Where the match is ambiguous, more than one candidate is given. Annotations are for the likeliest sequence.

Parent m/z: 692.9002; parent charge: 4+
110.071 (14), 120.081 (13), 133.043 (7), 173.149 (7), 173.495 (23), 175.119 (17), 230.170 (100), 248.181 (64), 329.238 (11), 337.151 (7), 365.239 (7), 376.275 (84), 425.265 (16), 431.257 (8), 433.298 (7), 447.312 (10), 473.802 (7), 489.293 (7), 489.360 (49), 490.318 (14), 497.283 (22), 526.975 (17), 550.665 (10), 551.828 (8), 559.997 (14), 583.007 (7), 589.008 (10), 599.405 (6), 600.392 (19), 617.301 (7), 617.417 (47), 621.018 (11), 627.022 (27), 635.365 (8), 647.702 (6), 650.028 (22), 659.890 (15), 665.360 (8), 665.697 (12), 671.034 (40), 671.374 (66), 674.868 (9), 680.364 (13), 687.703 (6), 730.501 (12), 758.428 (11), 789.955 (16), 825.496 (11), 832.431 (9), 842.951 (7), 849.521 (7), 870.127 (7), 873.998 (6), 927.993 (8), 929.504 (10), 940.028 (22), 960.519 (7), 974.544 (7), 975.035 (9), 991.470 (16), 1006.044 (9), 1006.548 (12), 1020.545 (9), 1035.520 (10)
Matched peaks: y1 +K(tmt) at 376.275, y2 +L at 489.360, y3 +Q at 617.417, y4 +I at 730.501, b3 +(tmt)-K(tmt)FD at 849.521, b3^2+ at 425.265, b7^2+ at 789.955, b7^3+ at 526.975, b8^3+ +V at 559.997, b9^3+ +S at 589.008, b10^2+ +N at 940.028, b10^3+ at 627.022, b11^3+ +C(cam) at 680.364, y3-H2O at 599.405, y3-NH3 at 600.392, b9-H2O^2+ at 873.998, imm. F at 120.081, imm. C(cam) at 133.043, whole tag at 230.170
Leading candidate: (tmt)-K(tmt)FDEK(tmt)ENVSNC(cam)IQLK(tmt), confident
Mods: a TMT 6/10/11-plex tag on the N-terminus, a TMT 6/10/11-plex tag on K1, a TMT 6/10/11-plex tag on K5, carbamidomethylation on C11 and a TMT 6/10/11-plex tag on K15
Chemical formula: C111[13C]16H210N26[15N]4O35S
Calculated mass: 2767.5714 Da
Mass error: +0.1 ppm
Matched intensity: 45%
Backbone bonds with an ion: 9 of 14
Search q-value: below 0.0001
Neutral mass: 2767.572 Da

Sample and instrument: Species of origin: Sus scrofa domesticus. Experimental condition: strain: Large White; material: myocardial tissue. The proteins were cleaved with trypsin. Fragmentation by HCD; spectra measured on Orbitrap Fusion.